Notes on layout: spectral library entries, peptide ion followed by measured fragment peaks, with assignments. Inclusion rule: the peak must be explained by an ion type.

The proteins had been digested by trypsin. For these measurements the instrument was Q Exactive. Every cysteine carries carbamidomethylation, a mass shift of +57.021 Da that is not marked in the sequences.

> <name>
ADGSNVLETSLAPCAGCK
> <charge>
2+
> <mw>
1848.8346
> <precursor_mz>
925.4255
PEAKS
258.092 = 0.061 int. PC
259.106 = 0.078 int. GSN
364.166 = 0.093 y3
427.158 = 0.066 b5-H2O
435.206 = 0.131 y4
445.167 = 0.068 b5
527.216 = 0.078 b6-NH3
544.240 = 0.114 b6
595.239 = 0.073 y5
692.290 = 1.000 y6
763.324 = 0.332 y7
963.435 = 0.106 y9
1064.499 = 0.255 y10
1193.536 = 0.279 y11
1306.597 = 0.376 y12
//
Match confidence: 0.99

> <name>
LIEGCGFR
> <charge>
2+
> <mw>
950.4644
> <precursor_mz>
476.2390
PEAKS
158.092 = 0.024 y1-NH3
175.120 = 0.169 y1
199.181 = 0.738 a2
227.176 = 0.104 b2
322.190 = 0.021 y2
379.207 = 0.027 y3
539.240 = 0.043 y4
596.258 = 0.314 y5
707.288 = 0.083 y6-H2O
725.304 = 1.000 y6
838.393 = 0.141 y7
//
Match confidence: 0.99